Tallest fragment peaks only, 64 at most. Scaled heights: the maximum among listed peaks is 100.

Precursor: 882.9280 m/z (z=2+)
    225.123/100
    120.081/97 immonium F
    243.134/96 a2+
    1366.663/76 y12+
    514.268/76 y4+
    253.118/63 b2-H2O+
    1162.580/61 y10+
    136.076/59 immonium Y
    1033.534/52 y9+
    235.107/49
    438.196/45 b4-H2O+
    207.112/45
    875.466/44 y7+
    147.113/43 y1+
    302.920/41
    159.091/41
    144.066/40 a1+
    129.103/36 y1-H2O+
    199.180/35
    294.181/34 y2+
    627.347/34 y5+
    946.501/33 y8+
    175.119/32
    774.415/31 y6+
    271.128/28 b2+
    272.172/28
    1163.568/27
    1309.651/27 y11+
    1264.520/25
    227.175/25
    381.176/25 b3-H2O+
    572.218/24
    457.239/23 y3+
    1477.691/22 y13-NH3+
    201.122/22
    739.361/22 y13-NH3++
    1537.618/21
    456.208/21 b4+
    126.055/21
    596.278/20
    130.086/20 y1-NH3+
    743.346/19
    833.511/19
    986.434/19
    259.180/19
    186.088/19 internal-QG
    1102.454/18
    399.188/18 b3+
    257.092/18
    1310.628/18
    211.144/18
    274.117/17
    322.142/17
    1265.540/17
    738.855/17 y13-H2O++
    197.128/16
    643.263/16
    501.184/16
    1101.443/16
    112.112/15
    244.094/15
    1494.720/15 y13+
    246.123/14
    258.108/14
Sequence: [Acetyl]-EVQGFESATFLGYFK
Assignment confidence: 0.30

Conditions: The material is from Homo sapiens. Sample details: extract: 3-10 kDa ultrafiltration fraction. Proteolysis was carried out with trypsin. Mass spectrometer: Orbitrap Fusion Lumos. Fragmentation method: HCD.